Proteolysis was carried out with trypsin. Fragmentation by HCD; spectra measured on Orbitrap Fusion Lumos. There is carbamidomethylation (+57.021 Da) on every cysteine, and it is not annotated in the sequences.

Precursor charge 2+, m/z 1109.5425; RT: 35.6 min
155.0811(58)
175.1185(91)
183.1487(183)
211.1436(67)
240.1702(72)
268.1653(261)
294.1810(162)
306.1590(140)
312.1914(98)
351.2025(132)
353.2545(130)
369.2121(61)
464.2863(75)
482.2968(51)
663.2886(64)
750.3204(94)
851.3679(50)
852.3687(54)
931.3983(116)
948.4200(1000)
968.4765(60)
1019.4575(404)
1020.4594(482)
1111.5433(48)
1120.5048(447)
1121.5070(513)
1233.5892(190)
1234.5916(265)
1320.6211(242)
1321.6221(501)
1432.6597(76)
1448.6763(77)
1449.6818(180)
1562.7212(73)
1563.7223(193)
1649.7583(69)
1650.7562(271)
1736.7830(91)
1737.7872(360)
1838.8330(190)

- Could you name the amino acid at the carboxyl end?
  Residue: arginine (R).

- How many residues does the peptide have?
  21 amino acid residues.

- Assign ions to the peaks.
  * 175.1185 = y1 +R
* 306.1590 = y2 +M
* 663.2886 = y5 +NNE
* 750.3204 = y6 +S
* 851.3679 = y7 +T
* 948.4200 = y8 +P
* 1019.4575 = y9 +A
* 1120.5048 = y10 +T
* 1233.5892 = y11 +L
* 1320.6211 = y12 +S
* 1448.6763 = y13 +Q
* 1562.7212 = y14 +N
* 1649.7583 = y15 +S
* 1736.7830 = y16 +S
* 268.1653 = b3 +LGP
* 482.2968 = b5 +LT
* 931.3983 = y8-17
* 464.2863 = b5-18
* 968.4765 = b10-17
* 240.1702 = a3
* 155.0811 = GP internal
* 183.1487 = PL-28 internal
* 211.1436 = PL internal
* 294.1810 = PLT-18 internal
* 312.1914 = PLT internal
* 369.2121 = GPLT internal
* 852.3687 = y7 isotope
* 1020.4594 = y9 isotope
* 1121.5070 = y10 isotope
* 1234.5916 = y11 isotope

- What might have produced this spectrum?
  LGPLTSSNQSLTAPTSNNEMR (0.95)

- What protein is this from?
  Hemin-binding protein (CTM46_00605, A0A2D3LHP7), residues 35 to 55 (not unique: other genes encoding it, 9).

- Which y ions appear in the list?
  y1, y2, y5, y6, y7, y8, y9, y10, y11, y12, y13, y14, y15 and y16.

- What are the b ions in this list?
  b3 and b5.

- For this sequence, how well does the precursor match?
  Calculated m/z 1109.5421 implies an error of +0.4 ppm.